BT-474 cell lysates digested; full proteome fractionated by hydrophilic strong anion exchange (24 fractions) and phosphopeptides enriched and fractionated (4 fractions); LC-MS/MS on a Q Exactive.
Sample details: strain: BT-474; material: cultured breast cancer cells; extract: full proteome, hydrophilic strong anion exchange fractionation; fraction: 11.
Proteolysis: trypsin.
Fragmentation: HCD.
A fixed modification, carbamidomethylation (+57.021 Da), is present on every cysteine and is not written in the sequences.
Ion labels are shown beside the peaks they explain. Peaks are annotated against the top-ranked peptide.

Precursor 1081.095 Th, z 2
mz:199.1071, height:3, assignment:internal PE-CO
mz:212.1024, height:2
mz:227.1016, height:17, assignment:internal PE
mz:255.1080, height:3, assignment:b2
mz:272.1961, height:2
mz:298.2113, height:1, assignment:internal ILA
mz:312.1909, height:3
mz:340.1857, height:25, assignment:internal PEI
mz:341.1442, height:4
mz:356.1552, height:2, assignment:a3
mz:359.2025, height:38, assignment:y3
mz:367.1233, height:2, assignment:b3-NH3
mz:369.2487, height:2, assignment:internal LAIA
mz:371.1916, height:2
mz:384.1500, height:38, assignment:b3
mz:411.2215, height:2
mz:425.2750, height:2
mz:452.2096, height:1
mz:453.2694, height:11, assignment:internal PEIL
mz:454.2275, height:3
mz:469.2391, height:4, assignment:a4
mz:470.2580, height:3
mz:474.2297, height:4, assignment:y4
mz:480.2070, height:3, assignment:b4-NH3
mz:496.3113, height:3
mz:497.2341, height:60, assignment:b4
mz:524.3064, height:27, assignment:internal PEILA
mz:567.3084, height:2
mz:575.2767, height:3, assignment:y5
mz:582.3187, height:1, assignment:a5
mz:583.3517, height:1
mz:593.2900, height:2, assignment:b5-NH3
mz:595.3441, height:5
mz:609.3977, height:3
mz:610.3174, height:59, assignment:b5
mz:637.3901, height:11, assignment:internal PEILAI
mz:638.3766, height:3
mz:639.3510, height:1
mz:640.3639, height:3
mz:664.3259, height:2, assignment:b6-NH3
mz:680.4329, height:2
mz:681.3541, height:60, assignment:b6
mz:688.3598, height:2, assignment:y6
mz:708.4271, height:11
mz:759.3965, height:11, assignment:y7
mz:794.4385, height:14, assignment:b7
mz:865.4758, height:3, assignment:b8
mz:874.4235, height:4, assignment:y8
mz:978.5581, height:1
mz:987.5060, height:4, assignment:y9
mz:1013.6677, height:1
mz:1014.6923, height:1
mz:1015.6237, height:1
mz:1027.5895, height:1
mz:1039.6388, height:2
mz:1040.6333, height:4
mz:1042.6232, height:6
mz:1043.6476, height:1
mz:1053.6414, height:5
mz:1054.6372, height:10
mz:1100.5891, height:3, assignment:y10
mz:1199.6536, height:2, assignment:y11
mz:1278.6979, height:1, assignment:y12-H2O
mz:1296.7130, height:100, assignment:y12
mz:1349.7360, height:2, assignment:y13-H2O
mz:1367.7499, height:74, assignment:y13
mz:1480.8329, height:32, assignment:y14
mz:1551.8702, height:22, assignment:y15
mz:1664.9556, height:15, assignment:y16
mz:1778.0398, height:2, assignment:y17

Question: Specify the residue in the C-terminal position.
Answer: R (arginine).

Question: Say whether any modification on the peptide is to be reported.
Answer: Yes. To report: carbamylation on the N-terminus.

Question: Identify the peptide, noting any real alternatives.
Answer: (carb)-NPEILAIAPVLLDALTDPSR
Confidence: 0.99

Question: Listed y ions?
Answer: y3, y4, y5, y6, y7, y8, y9, y10, y11, y12, y13, y14, y15, y16 and y17.

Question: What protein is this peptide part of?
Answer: Stalled ribosome sensor GCN1 (GCN1, Q92616), residues 1571 to 1590.

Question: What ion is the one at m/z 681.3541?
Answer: The ion at m/z 681.3541 is b6, corresponding to the first 6 residues (NPEILA), charge 1+.